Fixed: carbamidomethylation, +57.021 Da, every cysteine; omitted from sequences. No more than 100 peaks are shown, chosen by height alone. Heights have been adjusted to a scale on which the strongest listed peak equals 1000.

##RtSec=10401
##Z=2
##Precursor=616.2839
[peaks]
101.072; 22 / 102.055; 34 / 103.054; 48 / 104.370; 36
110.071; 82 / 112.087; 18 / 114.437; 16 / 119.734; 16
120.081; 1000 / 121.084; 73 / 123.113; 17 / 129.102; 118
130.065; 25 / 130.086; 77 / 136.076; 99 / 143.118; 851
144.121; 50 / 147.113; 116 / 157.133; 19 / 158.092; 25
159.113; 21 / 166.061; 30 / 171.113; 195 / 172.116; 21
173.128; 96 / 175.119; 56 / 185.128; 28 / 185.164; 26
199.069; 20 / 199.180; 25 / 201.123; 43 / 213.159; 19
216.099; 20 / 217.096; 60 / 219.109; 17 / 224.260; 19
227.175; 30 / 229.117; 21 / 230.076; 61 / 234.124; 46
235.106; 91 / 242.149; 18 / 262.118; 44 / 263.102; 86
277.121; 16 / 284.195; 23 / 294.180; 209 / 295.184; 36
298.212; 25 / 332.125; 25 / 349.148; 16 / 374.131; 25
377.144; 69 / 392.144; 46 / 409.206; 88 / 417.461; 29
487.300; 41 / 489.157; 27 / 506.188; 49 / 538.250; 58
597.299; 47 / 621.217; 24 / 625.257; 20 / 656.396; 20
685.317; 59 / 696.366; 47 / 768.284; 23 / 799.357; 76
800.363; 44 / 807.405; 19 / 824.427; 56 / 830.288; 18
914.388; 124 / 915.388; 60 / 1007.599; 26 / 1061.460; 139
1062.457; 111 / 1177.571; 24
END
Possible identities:
  AVFDNFEDFK (very strong)
Matched intensity: 73%
Bonds covered: 8 of 9
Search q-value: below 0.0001
Organism: Bordetella bronchiseptica
Neutral mass: 1230.553 Da
Residues the ladder does not order: A1-V2
Fragment annotation:
147.11 y1
294.18 y2
409.21 y3
538.25 y4
685.32 y5
799.36 y6
914.39 y7
1061.46 y8
171.11 b2
129.10 y1-H2O
130.09 y1-NH3
143.12 a2
230.08 internal-DN
234.12 internal-NF-CO
235.11 internal-FD-CO
262.12 internal-NF
263.10 internal-FD
374.13 internal-FED-H2O
377.14 internal-FDN
392.14 internal-FED
506.19 internal-DNFE
102.06 immonium E
120.08 immonium F
121.08 immonium F iso1
144.12 a2 iso1
172.12 b2 iso1
295.18 y2 iso1
800.36 y6 iso1
915.39 y7 iso1
1062.46 y8 iso1

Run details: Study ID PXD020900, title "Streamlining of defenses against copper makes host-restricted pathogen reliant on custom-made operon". Sample: Bordetella bronchiseptica. The proteins underwent trypsin digestion. The data come from Q Exactive.